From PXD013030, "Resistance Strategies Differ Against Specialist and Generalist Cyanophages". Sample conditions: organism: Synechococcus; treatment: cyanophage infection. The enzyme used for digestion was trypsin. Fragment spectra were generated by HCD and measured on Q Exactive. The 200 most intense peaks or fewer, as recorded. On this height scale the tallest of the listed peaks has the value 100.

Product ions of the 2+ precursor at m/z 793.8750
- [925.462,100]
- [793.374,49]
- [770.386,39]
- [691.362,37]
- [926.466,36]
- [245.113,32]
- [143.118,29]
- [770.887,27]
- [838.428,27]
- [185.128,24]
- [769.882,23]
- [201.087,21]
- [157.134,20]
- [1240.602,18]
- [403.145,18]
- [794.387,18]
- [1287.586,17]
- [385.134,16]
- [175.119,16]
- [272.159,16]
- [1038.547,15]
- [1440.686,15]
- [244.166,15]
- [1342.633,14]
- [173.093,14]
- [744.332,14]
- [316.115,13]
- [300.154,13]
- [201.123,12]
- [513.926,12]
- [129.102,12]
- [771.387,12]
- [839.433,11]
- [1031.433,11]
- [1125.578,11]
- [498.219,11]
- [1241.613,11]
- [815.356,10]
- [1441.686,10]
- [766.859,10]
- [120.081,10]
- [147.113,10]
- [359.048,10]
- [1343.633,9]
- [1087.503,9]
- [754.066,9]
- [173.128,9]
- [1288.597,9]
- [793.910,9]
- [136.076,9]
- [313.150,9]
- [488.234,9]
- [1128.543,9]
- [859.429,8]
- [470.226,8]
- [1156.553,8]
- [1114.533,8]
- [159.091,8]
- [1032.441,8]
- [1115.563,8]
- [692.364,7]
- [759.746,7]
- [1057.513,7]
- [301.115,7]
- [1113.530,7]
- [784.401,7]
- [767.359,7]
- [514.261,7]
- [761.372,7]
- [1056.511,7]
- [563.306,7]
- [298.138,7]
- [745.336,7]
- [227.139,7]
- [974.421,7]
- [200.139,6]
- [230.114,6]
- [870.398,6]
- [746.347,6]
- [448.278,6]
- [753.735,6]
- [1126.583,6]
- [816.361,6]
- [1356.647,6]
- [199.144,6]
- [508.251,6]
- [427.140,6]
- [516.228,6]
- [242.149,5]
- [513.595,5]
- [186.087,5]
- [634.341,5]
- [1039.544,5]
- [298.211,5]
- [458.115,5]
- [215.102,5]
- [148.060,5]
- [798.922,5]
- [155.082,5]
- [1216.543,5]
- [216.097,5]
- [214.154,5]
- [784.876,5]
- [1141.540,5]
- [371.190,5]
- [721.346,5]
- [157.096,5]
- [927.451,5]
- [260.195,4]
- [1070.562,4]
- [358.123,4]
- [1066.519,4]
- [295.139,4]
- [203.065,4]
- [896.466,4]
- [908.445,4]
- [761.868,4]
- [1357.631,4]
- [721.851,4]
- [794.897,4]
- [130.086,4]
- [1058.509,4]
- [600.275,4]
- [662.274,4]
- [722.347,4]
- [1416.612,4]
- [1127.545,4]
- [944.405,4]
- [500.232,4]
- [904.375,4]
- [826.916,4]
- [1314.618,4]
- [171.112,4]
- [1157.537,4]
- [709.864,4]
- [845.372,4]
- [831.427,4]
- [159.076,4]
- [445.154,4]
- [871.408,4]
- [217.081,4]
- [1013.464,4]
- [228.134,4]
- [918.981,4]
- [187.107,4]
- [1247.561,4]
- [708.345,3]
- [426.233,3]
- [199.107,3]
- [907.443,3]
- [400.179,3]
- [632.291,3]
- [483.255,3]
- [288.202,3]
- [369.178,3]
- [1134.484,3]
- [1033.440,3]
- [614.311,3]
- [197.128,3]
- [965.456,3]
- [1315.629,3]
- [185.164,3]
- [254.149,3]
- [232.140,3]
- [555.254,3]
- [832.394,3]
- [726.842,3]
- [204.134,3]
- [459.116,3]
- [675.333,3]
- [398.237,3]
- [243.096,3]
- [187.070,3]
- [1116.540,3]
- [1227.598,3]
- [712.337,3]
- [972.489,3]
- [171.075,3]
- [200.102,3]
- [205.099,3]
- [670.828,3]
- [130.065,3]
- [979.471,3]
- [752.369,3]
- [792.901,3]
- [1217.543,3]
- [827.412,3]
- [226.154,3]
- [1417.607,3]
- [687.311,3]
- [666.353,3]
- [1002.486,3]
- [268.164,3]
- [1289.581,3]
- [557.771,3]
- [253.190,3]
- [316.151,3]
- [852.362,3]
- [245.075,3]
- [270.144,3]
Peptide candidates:
#1 (+57.02)-LEAELEEREWPE (0.25)
#2 LE(+57.02)AELEEREWPE (0.10)
#3 anything else (0.65)
Precursor neutral mass: 1585.735 Da
Fragment assignments (top candidate): y2 = 245.113 | a1 = 143.118 | y10 = 1287.586 | a2 = 272.159 | b10 = 1342.633 | b2 = 300.154 | b10 iso1 = 1343.633 | y8 = 1087.503 | y10 iso1 = 1288.597 | b9 = 1156.553 | immonium W = 159.091 | b8^2 = 514.261 | y7 = 974.421 | y1 = 148.060 | y9 = 1216.543 | prec-H2O^2 = 784.876 | b3 = 371.190 | y9-NH3^2 = 600.275 | y11 = 1416.612 | b4 = 500.232 | b1 = 171.112 | y6 = 845.372 | y9 iso1 = 1217.543 | y11 iso1 = 1417.607